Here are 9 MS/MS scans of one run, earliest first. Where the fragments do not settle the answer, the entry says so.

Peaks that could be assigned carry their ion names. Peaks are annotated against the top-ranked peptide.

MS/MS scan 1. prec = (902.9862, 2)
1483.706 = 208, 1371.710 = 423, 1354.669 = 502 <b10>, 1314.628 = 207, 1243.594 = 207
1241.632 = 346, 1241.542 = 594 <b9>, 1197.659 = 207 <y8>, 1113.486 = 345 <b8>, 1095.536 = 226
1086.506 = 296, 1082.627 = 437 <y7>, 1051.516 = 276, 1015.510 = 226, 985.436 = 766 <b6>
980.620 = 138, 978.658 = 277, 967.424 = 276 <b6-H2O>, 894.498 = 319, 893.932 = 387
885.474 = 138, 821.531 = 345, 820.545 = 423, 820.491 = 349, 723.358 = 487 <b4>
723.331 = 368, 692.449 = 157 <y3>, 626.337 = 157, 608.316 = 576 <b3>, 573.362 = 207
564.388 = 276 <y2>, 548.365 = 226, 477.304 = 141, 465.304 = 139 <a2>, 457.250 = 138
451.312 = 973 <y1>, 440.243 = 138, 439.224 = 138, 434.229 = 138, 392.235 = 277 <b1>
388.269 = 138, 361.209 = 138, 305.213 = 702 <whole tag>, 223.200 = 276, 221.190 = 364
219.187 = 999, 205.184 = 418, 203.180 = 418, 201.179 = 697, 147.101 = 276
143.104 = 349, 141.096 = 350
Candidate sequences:
- (+304.21)-STDDFN(+0.98)GAQLK(+304.21) (confidence 98%)
Calculated monoisotopic mass: 1803.9464 Da
Intensity explained: 38%
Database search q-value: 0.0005
Observed mass: 1803.958 Da

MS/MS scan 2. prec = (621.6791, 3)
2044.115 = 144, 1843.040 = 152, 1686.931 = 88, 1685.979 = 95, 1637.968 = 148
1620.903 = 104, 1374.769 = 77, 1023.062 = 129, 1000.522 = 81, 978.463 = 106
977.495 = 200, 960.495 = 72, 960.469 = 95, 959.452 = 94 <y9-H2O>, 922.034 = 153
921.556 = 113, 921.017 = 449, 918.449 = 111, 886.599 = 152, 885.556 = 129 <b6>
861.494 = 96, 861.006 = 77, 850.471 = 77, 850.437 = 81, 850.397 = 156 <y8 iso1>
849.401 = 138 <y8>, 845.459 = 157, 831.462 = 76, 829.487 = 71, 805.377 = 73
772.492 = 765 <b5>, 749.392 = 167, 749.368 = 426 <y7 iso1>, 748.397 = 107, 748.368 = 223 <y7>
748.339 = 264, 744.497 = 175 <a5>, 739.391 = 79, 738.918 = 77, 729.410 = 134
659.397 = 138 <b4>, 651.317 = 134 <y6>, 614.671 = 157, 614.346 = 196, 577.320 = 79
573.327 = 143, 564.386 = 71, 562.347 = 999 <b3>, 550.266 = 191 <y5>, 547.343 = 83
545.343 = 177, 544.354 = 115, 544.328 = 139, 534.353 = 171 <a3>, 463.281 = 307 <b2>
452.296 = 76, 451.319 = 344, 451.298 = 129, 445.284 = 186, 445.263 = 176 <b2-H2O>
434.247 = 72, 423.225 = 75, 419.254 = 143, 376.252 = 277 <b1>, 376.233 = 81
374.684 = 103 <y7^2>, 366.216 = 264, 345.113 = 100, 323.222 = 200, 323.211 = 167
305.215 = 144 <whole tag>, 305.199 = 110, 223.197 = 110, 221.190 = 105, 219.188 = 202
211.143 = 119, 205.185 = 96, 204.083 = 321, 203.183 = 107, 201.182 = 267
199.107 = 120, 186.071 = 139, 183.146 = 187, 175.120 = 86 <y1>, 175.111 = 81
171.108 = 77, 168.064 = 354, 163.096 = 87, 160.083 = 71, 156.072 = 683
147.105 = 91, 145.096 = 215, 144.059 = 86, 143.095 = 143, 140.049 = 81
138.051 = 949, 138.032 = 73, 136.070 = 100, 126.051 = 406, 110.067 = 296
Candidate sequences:
- (+304.21)-ASVPLIQTPTSSSNR isolated at M+1 (confidence 65%)
- (+304.21)-ASVPLIQ(+0.98)TPTSSSNR (confidence 30%)
Observed mass: 1862.015 Da (M+1 peak)

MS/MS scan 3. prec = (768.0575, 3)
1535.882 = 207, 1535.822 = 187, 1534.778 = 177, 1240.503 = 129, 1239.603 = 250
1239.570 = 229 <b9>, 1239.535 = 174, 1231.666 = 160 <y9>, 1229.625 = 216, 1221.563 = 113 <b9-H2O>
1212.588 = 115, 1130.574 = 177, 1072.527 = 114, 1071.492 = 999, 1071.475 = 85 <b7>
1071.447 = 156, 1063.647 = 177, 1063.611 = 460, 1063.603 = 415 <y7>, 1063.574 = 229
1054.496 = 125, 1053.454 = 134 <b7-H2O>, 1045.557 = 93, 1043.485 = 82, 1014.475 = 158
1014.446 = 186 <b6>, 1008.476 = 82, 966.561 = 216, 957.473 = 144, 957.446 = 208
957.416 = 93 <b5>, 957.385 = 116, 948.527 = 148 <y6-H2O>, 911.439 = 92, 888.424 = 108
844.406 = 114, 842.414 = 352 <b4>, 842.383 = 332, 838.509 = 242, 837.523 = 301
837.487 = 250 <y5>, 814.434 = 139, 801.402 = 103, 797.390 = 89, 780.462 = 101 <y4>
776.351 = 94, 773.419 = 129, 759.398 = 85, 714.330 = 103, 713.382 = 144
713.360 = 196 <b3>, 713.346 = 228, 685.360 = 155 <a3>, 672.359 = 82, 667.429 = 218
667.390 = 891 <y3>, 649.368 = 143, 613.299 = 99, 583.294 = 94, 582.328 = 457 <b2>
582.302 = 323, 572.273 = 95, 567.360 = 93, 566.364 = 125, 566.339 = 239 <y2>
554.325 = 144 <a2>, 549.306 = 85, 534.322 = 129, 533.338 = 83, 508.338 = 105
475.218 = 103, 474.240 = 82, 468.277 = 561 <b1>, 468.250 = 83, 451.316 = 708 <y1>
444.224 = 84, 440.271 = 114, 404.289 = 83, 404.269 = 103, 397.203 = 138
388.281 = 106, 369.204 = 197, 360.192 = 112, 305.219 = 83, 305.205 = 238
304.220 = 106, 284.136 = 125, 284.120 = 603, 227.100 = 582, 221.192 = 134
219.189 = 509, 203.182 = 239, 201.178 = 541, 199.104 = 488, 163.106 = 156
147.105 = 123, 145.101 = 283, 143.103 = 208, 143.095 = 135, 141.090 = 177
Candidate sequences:
- (+304.21)-YNMEN(+0.98)GGPAPEGITDK(+304.21) (confidence 80%)
- (+304.21)-YN(+0.98)MENGGPAPEGITDK(+304.21) (confidence 15%)
Observed mass: 2301.151 Da

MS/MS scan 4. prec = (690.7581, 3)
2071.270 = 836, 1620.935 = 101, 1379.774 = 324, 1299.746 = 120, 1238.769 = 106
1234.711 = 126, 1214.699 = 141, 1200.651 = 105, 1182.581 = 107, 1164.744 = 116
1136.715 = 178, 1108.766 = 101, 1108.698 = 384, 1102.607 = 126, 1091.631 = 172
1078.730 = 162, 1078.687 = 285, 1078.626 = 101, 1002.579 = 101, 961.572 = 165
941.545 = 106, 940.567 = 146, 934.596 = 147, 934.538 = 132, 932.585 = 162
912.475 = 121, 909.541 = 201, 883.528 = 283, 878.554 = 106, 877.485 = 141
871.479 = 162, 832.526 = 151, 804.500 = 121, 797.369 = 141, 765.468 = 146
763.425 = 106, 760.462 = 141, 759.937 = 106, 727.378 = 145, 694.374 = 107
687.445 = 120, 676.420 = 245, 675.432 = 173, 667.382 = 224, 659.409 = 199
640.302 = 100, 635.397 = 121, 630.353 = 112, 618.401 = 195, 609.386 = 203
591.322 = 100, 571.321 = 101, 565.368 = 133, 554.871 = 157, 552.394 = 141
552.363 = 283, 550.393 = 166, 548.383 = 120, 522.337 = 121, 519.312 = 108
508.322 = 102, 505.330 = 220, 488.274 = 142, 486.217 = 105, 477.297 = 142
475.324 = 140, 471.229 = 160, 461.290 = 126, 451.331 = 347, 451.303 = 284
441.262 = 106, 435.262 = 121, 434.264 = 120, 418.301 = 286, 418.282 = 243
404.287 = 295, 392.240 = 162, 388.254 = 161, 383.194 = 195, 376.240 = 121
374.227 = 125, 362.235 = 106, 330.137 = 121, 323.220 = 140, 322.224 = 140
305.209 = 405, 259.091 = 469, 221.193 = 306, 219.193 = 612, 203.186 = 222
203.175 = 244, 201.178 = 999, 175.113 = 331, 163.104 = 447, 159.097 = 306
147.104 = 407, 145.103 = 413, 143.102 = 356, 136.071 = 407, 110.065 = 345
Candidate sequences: no confident match
Observed mass: 2069.252 Da

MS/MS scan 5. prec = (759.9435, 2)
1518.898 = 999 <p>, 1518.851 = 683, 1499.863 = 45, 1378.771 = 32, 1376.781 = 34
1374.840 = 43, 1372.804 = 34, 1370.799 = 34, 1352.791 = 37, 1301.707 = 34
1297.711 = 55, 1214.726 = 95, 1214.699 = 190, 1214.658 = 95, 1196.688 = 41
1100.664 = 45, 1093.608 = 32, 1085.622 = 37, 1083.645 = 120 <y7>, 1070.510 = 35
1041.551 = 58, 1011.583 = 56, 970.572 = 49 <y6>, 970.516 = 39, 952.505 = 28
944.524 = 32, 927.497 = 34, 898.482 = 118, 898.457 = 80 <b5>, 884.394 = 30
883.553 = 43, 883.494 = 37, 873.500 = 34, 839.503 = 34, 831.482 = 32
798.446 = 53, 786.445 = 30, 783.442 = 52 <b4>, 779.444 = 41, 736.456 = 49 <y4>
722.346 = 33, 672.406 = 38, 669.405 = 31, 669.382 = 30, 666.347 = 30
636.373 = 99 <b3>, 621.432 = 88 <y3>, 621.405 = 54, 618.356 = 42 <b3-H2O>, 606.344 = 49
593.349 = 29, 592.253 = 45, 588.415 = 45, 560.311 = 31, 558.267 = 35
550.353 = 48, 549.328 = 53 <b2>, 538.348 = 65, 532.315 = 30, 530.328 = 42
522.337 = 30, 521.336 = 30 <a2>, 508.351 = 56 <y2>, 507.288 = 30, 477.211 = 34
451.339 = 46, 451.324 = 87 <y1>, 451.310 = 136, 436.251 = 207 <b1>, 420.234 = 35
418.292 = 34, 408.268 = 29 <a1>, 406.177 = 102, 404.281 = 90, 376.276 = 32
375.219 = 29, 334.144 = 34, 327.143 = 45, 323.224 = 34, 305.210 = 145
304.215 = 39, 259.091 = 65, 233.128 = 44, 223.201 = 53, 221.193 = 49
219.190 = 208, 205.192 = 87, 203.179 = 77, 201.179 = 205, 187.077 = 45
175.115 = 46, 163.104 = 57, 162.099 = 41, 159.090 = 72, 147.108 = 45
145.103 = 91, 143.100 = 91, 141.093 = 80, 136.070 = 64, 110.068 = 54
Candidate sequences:
- (+304.21)-MLSFDIGK(+304.21) (confidence 70%)
Observed mass: 1517.872 Da

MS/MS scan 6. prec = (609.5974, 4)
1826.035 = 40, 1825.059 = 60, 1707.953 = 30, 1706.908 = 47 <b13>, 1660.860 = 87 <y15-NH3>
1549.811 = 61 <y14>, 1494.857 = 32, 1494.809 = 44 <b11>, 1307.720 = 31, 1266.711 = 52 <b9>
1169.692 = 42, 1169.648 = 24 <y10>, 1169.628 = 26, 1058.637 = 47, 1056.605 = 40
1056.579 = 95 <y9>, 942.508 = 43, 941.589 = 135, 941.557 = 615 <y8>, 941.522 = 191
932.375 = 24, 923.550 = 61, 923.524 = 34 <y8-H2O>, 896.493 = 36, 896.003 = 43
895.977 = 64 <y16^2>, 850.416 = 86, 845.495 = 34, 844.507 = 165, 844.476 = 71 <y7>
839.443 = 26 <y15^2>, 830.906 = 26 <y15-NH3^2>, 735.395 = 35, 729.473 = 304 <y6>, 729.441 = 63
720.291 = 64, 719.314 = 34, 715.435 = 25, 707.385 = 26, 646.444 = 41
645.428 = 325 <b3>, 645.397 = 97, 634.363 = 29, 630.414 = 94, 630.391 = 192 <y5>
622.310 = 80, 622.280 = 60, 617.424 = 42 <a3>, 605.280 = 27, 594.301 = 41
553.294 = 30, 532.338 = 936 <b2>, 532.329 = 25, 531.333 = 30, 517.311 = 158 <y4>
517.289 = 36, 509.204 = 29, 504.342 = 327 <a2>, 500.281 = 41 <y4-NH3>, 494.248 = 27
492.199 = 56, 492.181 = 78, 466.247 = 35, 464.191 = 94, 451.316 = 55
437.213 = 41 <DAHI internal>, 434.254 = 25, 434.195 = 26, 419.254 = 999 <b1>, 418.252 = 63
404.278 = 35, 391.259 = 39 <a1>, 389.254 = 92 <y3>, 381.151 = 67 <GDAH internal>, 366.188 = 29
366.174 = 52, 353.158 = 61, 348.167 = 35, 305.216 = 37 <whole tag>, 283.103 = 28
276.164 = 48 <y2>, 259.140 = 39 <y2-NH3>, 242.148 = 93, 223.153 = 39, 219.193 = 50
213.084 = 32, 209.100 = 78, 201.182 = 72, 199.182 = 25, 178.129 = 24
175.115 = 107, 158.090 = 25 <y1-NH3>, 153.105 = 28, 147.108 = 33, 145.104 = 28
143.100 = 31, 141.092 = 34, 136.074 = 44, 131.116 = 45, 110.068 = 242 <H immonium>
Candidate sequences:
- (+304.21)-NLILQGDAHIDPN(+0.98)VLQLTR (confidence 99%)
Calculated monoisotopic mass: 2434.3487 Da
Intensity explained: 60%
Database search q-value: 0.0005
Observed mass: 2434.360 Da

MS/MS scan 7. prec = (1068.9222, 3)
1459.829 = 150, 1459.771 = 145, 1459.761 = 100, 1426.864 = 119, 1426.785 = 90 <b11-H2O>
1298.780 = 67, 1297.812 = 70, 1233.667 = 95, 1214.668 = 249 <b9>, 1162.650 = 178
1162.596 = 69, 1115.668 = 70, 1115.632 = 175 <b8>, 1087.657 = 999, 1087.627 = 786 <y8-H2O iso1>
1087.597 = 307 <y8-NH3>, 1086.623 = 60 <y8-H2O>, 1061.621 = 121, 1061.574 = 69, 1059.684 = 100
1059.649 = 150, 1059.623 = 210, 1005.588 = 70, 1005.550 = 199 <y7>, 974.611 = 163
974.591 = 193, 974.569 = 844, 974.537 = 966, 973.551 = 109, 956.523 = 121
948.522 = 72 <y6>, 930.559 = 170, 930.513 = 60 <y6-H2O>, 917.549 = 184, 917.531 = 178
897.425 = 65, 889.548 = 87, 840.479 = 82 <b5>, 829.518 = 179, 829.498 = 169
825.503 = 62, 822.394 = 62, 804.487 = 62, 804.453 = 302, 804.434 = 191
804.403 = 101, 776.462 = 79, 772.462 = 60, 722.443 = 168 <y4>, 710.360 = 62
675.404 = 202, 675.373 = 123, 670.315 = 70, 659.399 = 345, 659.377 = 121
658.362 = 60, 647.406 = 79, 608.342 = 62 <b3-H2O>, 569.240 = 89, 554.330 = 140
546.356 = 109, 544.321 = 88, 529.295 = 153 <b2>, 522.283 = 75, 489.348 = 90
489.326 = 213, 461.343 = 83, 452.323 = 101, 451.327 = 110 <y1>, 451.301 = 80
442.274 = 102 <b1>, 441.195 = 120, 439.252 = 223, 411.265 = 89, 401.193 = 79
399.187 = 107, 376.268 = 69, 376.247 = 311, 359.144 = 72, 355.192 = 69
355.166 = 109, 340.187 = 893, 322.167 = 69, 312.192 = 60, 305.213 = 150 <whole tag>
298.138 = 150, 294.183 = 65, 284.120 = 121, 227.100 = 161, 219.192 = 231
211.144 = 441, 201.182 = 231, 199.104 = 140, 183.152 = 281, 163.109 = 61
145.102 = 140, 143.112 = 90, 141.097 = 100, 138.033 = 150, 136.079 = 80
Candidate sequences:
- (+304.21)-HSPTLFGAVVMIDDPLTVGPEPSSK(+304.21) isolated at M+2 (confidence 60%)
Observed mass: 3203.745 Da (M+2 peak)

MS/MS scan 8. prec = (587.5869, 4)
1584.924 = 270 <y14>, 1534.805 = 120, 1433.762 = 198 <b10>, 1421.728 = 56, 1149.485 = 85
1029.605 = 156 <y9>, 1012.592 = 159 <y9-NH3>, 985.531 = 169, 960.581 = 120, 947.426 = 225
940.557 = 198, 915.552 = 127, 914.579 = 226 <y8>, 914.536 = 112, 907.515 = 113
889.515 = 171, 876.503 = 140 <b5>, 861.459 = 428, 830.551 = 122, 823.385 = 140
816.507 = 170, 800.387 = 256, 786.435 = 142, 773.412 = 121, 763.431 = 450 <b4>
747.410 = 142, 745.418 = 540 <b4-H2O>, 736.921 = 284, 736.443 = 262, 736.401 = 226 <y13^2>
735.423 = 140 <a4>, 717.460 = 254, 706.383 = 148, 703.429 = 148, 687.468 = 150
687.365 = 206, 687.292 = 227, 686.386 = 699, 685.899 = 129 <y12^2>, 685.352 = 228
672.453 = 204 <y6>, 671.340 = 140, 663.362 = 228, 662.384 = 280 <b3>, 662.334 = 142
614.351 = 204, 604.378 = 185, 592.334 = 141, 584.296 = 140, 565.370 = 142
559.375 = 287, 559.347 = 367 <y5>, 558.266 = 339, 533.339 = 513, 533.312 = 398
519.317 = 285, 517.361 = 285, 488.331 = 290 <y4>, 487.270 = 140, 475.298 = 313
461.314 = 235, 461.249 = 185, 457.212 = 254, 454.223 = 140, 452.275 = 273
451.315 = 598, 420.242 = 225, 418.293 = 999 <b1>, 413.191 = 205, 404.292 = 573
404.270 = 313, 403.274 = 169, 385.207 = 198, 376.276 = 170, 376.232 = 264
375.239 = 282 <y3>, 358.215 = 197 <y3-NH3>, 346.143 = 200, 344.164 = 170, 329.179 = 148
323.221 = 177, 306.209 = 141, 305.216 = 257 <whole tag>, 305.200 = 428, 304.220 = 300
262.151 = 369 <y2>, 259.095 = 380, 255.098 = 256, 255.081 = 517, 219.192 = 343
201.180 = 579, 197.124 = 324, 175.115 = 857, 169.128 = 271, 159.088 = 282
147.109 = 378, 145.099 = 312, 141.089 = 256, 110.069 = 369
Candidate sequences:
- (+304.21)-LDETLTANRN(+0.98)EILALLSR (confidence 90%)
Calculated monoisotopic mass: 2346.3061 Da
Intensity explained: 23%
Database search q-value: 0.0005
Observed mass: 2346.318 Da

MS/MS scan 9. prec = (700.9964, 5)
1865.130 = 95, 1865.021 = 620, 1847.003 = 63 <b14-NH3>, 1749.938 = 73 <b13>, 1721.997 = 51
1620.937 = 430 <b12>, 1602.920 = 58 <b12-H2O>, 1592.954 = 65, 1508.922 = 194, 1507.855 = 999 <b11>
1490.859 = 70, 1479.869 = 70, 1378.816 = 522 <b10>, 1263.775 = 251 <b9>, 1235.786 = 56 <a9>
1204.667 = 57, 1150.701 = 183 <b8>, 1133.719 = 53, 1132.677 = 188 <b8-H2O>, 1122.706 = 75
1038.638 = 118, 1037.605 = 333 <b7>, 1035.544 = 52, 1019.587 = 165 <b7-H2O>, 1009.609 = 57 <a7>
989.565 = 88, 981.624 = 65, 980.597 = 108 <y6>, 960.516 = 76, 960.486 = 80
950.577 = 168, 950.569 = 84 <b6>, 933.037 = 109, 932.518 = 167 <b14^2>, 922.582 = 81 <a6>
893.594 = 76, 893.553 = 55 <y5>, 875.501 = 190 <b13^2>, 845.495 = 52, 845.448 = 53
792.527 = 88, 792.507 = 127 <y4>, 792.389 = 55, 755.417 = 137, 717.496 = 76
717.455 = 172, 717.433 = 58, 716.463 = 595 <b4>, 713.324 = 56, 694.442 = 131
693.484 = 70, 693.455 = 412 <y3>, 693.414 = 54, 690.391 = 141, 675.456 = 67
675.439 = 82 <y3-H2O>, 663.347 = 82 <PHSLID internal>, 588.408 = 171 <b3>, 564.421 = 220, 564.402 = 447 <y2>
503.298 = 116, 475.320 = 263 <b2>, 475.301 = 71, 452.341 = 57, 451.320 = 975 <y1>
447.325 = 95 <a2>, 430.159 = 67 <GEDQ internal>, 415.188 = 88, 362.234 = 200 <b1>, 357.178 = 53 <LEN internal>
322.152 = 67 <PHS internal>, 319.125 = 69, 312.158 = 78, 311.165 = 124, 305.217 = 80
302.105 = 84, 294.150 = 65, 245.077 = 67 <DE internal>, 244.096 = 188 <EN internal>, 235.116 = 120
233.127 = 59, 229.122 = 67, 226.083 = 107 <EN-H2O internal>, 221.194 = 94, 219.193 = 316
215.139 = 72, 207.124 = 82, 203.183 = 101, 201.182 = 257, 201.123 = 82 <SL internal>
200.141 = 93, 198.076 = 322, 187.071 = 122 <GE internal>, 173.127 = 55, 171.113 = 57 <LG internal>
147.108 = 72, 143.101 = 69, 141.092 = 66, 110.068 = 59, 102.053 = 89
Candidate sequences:
- (+304.21)-GILQPHSLIDELENILGEDQSTVELK(+304.21) isolated at M+2 (confidence 95%)
Calculated monoisotopic mass: 3497.9079 Da
Intensity explained: 56%
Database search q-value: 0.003
Observed mass: 3499.946 Da (M+2 peak)

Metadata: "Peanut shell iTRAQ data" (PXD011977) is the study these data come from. Sample organism: Arachis hypogaea. Recorded for this sample: run type: fraction series; material: shell; extract: high-pH reversed-phase peptide fraction; itraq channels: mixed treatment conditions. The proteins had been digested by trypsin. The data come from TripleTOF 5600.